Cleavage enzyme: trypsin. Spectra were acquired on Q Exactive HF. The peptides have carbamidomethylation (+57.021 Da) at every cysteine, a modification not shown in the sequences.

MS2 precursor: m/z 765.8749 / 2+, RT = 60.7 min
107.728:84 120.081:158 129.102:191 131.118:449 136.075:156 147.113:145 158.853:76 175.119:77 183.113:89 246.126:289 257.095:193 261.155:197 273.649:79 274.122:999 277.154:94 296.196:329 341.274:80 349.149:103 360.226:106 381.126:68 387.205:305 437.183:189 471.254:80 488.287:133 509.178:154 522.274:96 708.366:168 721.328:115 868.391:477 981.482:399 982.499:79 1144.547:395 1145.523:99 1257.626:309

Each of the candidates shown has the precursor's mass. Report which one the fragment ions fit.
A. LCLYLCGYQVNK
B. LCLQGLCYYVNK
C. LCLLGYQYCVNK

Option A: LCLYLCGYQVNK.

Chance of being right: 99%
Assignments:
* 147.113 = y1
* 261.155 = y2
* 360.226 = y3
* 488.287 = y4
* 708.366 = y6
* 868.391 = y7
* 981.482 = y8
* 1144.547 = y9
* 1257.626 = y10
* 274.122 = b2
* 387.205 = b3
* 129.102 = y1-H2O
* 471.254 = y4-NH3
* 246.126 = a2
* 277.154 = internal LY
* 349.149 = internal GYQ
* 437.183 = internal CLY
* 509.178 = internal CGYQ
* 136.075 = Y immonium